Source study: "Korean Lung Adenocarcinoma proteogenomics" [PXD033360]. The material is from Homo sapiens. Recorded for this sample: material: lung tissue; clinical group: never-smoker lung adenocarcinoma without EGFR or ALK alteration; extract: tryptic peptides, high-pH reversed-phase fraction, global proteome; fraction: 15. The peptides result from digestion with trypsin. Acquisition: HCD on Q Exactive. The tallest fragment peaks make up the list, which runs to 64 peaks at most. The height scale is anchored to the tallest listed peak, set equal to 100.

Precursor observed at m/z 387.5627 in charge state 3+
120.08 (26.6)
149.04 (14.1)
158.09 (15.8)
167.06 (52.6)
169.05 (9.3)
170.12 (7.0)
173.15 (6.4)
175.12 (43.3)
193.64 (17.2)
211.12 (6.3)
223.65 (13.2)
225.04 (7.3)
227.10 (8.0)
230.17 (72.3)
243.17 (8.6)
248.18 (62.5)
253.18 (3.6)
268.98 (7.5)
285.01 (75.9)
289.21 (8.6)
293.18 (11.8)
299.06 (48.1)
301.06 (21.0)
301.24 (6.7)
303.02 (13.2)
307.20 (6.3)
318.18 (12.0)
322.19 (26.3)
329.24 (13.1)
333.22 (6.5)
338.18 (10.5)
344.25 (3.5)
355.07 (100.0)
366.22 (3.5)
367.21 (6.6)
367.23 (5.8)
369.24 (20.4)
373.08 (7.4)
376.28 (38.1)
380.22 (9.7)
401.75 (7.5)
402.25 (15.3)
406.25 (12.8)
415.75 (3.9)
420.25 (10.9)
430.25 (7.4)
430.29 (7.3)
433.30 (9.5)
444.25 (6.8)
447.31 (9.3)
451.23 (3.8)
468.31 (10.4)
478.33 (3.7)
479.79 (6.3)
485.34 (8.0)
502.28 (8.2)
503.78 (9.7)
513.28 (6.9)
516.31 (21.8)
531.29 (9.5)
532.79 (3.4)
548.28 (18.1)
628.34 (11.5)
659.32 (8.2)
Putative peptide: (tmt)-RFPEQVR
P(correct): 0.99
Calculated monoisotopic mass: 1159.6665 Da; Error: -0.2 ppm; Bonds covered: 6 of 6; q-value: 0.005; Source protein: CDP-diacylglycerol--glycerol-3-phosphate 3-phosphatidyltransferase, mitochondrial (PGS1, Q32NB8); Position in protein: 185-191; Species: Homo sapiens; Residues whose order the peaks leave open: none
Explained peaks: imm F at 120.08 | y1-NH3 at 158.09 | y1 at 175.12 | b1^2 at 193.64 | whole tag at 230.17 | b4^2 at 380.22 | y3 at 402.25 | b5^2 at 444.25 | y4-H2O at 513.28 | b2-NH3 at 516.31 | y4 at 531.29 | y5 at 628.34